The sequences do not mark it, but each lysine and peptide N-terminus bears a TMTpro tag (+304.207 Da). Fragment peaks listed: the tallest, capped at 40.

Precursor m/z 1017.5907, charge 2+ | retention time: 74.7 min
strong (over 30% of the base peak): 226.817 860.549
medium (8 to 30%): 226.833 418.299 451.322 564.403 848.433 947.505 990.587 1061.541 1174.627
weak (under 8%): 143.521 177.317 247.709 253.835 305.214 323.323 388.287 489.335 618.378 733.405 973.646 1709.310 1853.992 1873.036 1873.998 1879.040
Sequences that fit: {"LAEDDVNLPAQLK": "99%"}
Molecular formula: C78[13C]14H154N18[15N]4O28
Theoretical neutral mass: 2033.1654 Da
Matched intensity: 48%
Backbone bonds with an ion: 10 of 12
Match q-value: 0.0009
Neutral mass: 2033.167 Da
Residues the ladder does not order: P9-Q11
Assigned peaks:
whole tag 305.214
b1 418.299
y1 451.322
b2 489.335
y2 564.403
b3 618.378
b4 733.405
b5 848.433
y5 860.549
b6 947.505
y6 973.646
b7 1061.541
b8 1174.627

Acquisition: Peptides were produced with trypsin as the protease. The measurements were made on Orbitrap Fusion Lumos.